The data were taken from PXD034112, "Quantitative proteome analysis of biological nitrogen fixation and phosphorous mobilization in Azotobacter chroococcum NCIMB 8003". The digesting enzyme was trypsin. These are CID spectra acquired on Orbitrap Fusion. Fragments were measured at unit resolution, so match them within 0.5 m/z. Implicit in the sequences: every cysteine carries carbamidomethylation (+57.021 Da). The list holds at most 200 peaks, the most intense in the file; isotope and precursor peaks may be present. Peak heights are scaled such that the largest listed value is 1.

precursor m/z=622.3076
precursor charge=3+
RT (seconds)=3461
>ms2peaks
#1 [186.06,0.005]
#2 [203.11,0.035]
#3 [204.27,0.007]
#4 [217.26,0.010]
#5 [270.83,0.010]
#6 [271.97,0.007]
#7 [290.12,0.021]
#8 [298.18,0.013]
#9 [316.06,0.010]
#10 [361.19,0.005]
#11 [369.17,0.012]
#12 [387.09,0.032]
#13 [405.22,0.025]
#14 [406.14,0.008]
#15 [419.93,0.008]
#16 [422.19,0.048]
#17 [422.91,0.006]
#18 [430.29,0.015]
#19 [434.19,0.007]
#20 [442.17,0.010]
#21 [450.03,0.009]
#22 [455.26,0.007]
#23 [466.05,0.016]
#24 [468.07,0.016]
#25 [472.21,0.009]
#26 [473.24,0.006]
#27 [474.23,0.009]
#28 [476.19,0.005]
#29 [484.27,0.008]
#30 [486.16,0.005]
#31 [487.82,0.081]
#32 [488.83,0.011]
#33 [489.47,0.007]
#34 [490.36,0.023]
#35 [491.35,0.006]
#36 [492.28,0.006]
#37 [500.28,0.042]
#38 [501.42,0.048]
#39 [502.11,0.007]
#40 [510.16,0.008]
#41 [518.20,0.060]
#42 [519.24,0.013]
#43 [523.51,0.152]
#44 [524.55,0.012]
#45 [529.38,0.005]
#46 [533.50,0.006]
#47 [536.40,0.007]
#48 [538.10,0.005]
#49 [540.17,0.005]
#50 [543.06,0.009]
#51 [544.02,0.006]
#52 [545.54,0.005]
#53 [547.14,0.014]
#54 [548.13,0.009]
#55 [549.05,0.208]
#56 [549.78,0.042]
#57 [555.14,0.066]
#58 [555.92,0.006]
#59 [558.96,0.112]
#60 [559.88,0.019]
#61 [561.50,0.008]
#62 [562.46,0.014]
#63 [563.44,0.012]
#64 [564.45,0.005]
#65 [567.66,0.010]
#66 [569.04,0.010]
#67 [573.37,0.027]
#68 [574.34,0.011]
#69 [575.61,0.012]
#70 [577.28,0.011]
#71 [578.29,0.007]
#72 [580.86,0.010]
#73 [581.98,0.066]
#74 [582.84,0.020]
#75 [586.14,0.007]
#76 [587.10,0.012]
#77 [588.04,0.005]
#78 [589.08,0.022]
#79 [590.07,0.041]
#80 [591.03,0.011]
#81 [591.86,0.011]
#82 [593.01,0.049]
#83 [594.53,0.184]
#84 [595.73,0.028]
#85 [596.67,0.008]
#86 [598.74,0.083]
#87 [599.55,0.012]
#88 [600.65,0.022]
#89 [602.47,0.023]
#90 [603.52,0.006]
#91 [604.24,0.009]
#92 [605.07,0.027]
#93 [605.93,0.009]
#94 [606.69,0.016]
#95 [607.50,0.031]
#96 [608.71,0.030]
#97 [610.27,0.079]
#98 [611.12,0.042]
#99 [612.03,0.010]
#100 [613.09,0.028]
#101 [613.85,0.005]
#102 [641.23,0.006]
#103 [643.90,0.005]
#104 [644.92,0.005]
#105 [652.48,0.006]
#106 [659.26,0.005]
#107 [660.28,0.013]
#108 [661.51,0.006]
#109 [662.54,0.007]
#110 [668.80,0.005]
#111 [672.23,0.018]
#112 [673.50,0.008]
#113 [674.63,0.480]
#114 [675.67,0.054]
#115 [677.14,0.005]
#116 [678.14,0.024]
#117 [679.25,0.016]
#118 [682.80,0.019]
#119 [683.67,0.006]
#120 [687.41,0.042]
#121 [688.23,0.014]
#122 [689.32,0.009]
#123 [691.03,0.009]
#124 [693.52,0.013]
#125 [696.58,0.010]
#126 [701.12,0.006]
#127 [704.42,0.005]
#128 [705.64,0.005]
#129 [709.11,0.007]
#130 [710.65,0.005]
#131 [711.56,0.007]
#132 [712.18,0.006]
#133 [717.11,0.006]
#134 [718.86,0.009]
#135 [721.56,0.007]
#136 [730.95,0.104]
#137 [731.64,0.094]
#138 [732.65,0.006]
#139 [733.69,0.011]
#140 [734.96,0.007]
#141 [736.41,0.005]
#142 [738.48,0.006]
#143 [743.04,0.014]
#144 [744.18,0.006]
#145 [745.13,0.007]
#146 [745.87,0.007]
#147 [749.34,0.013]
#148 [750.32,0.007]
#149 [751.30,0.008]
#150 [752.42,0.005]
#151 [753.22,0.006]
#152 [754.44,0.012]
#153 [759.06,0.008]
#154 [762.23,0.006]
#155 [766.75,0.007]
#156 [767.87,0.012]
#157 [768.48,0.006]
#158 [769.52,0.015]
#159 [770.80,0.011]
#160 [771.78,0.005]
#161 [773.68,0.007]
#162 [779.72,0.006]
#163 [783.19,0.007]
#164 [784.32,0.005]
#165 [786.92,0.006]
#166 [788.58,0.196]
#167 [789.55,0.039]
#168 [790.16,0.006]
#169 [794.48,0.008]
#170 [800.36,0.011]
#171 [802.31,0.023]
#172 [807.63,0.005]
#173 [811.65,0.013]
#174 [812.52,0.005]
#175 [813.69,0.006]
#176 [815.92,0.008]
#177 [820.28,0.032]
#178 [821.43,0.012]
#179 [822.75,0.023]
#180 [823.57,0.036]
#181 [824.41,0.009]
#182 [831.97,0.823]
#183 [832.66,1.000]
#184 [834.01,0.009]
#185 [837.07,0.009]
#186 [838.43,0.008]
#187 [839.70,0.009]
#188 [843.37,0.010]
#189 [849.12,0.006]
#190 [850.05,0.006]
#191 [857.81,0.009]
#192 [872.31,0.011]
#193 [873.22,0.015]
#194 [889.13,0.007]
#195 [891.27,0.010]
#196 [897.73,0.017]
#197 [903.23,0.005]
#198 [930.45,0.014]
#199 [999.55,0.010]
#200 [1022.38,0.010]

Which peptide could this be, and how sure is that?
AMSDLCAAAMRGEAAIAR (prob. 99%)

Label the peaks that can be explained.
203.11,b2
290.12,b3
387.09,b4-H2O
405.22,b4
406.14,b4 isotope
487.82,y9++ or y14+++
500.28,b5-H2O
501.42,y5
518.20,b5
519.24,b5 isotope
523.51,y10++
558.96,y11++
590.07,b11++
594.53,y12++
598.74,y17+++
674.63,y13++
678.14,b6
687.41,y7
688.23,y7 isotope
730.95,y14++
788.58,y15++
802.31,b8-H2O
820.28,b8
821.43,b8 isotope
831.97,y16++